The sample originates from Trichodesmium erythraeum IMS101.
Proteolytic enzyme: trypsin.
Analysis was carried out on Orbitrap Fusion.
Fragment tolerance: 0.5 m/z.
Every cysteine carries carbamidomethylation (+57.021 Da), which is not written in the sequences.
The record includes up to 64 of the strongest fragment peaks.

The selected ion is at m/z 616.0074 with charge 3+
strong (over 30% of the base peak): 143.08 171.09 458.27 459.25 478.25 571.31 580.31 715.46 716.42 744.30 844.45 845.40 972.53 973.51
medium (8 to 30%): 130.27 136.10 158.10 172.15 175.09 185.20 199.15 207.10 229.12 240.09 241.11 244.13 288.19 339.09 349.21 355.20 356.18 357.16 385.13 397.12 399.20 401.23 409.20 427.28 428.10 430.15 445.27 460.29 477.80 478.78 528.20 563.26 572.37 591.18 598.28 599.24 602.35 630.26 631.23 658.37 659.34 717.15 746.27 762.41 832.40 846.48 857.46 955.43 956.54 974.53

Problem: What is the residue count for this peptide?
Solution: Number of residues: 17.

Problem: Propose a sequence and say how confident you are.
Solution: GLSFQDLIQEGSLGLIR
Confidence: 99%

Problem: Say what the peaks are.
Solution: y7 = 715.46; y4 = 458.27; y8 = 844.45; b2 = 171.09; y5 = 571.31; b7-NH3 = 744.30; y9 = 972.53; a2 = 143.08; y1 = 175.09; y2 = 288.19; y3 = 401.23; y6 = 658.37; b6-H2O = 630.26; b3-H2O = 240.09; y1-NH3 = 158.10

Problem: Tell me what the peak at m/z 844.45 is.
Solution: The peak at m/z 844.45 is y8: the last 8 residues (EGSLGLIR), charge 1+.